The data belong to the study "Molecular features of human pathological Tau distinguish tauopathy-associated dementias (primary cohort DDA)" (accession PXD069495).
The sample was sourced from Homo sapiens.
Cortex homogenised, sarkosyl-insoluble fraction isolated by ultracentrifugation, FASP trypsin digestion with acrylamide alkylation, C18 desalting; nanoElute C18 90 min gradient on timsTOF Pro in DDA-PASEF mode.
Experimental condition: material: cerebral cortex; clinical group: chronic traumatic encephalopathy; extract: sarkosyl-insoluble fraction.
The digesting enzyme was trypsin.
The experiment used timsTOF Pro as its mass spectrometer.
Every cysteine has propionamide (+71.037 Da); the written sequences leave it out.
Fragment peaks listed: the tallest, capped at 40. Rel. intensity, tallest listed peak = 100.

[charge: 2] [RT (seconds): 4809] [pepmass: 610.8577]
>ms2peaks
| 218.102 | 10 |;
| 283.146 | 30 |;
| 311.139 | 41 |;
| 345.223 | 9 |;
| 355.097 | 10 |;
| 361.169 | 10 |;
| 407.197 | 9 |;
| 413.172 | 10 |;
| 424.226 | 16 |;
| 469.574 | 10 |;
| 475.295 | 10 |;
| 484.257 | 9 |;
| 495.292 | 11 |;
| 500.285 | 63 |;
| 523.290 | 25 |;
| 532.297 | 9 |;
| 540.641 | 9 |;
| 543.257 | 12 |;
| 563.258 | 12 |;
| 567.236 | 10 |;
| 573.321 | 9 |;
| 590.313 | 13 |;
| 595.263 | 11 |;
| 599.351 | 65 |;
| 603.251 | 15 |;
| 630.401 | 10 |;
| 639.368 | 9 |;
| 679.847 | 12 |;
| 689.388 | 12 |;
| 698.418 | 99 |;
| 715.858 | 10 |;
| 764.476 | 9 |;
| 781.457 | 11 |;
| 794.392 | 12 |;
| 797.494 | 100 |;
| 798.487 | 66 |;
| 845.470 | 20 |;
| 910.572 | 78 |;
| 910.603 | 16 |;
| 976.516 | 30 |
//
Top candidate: FYIVVVPIDR
Assignment confidence: very strong
Mods: none; Formula: C60H93N13O14; Monoisotopic mass: 1219.6965 Da; Mass error: +3.6 ppm; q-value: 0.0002; Source protein: Receptor-type tyrosine-protein phosphatase F (PTPRF, P10586); Location: 1132-1141; Organism: Homo sapiens; Neutral mass: 1219.701 Da
Marked peaks: 283.146 a(2) | 311.139 b(2) | 424.226 b(3) | 475.295 internal YIVV | 500.285 y(4) | 523.290 b(4) | 599.351 y(5) | 698.418 y(6) | 797.494 y(7) | 910.572 y(8)